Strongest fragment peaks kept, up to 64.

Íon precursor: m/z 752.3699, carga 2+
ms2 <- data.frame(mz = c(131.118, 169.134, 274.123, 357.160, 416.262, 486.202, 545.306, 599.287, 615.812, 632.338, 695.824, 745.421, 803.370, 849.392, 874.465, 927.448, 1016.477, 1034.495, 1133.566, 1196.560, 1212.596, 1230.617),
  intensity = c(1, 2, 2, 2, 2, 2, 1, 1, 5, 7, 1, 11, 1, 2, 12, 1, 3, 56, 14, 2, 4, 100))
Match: LC[Carbamidomethyl]PVC[Carbamidomethyl]ELSELGAR
Est. probability: 99%
PTMs: carbamidomethylation on C2 and carbamidomethylation on C5
Precursor mass error: +2.1 ppm
Intensity explained: 96%
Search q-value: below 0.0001
Protein: Coatomer alpha subunit, putative (BN1205_090650, B9QK32)
Order not fixed by the main ion series: L10-R13
Fragment assignments:
* 274.123 = b2
* 357.160 = int C[Carbamidomethyl]PV
* 416.262 = y4
* 486.202 = int PVC[Carbamidomethyl]E
* 545.306 = y5
* 599.287 = int PVC[Carbamidomethyl]EL
* 615.812 = y11^2+
* 632.338 = y6
* 695.824 = y12^2+
* 745.421 = y7
* 874.465 = y8
* 1016.477 = y9-H2O
* 1034.495 = y9
* 1133.566 = y10
* 1212.596 = y11-H2O
* 1230.617 = y11

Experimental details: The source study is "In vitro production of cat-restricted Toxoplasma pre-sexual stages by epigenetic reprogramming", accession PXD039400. Species in the dataset: Homo sapiens and Toxoplasma gondii RH. Experimental condition: strain: RH AP2XII-1 mAID / AP2XI-2 mAID; material: infected human foreskin fibroblast cells; genotype: AP2XII-1 and AP2XI-2 conditional double knockdown (auxin-inducible degron); treatment: indole-3-acetic acid (AP2 depletion); time: 48 h; medium: DMEM with 10% fetal bovine serum. The digestion used trypsin. Spectrometer: Q Exactive HF.